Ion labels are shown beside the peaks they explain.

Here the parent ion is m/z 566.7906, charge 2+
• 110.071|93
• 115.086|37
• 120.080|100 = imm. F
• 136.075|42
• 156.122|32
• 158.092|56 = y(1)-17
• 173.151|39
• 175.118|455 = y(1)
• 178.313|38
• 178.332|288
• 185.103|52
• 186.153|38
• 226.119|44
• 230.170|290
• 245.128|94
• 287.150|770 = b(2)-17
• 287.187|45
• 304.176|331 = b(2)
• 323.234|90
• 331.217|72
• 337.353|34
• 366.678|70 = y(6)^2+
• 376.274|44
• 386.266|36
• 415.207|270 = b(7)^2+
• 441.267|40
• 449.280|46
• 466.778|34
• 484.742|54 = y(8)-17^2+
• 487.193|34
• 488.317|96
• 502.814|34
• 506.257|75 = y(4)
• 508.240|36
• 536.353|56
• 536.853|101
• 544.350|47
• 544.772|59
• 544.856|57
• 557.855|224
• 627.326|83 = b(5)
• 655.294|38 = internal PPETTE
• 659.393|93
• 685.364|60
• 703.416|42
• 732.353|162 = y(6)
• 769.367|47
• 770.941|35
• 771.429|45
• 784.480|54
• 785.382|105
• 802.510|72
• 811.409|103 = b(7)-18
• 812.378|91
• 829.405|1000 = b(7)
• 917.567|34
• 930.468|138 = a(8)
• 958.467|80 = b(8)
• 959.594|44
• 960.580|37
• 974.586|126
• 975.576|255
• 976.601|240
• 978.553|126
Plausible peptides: {"FRPPETTER": "95%"}
Mods: none
Elemental formula: C49H77N15O16
Calculated monoisotopic mass: 1131.5673 Da
Precursor mass error: -0.6 ppm
Share of listed intensity explained: 50%
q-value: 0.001
Organism: Homo sapiens
Observed mass: 1131.567 Da
Residues the ladder does not order: F1-R2, P4-E5

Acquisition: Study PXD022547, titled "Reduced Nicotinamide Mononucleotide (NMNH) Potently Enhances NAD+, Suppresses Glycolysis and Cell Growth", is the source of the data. Sample organism: Homo sapiens. Sample conditions: material: cultured cells. Digestion: trypsin. Acquisition: HCD on Orbitrap Fusion Lumos.